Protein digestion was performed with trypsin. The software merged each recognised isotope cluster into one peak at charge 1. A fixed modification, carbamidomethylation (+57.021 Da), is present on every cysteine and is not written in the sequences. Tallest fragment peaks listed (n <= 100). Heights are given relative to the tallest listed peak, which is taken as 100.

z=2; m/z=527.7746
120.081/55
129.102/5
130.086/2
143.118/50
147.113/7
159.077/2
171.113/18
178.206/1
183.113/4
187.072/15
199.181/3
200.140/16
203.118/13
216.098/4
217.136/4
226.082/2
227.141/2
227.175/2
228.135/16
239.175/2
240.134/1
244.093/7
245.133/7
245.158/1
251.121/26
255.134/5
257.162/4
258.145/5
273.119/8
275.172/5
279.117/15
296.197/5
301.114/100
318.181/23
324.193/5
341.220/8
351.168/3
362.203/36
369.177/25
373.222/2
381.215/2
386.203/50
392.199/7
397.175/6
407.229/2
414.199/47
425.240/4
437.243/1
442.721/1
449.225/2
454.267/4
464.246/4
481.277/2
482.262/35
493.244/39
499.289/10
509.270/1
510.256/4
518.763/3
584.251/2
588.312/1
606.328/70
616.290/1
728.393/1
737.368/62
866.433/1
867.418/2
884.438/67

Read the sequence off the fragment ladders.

Charge 2+ and m/z 527.7746 put the neutral mass of the precursor at 1053.535 Da.

y ladder, read from the C-terminal end, beginning with water plus a proton (19.018):
y1 147.113: +128.095 = K
y2 275.172: +128.059 = Q
y3 362.203: +87.031 = S
y4 493.244: +131.041 = M
y5 606.328: +113.084 = L/I
y6 737.368: +131.040 = M
y7 884.438: +147.070 = F
Subtracting the last y ion from MH+: 170.10 = a gap that could be A + V, or G + L/I

b ladder (N-terminus first), start = proton (1.007):
b2 171.113: +170.106 = a gap that could be A + V, or G + L/I
b3 318.181: +147.068 = F
b4 449.225: +131.044 = M

These singly charged ions give only part of the sequence: [170.106 Da]FMLMSQK. Each L may be isoleucine.

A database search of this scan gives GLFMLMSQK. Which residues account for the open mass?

GL weighs 170.106, for the gap of 170.106.
Calculated mass 1053.535 Da; observed 1053.535 Da.

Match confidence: 99%
Peak assignments:
120.08,immonium F
129.10,y1-H2O
130.09,y1-NH3
143.12,a2
147.11,y1
171.11,b2
216.10,internal-SQ
217.14,internal-ML-CO
245.13,internal-ML
251.12,internal-FM-CO
257.16,y2-H2O
258.15,y2-NH3
275.17,y2
279.12,internal-FM
318.18,b3
362.20,y3
392.20,internal-LFM
442.72,y7^2
449.23,b4
493.24,y4
588.31,y5-H2O
606.33,y5
737.37,y6
866.43,y7-H2O
867.42,y7-NH3
884.44,y7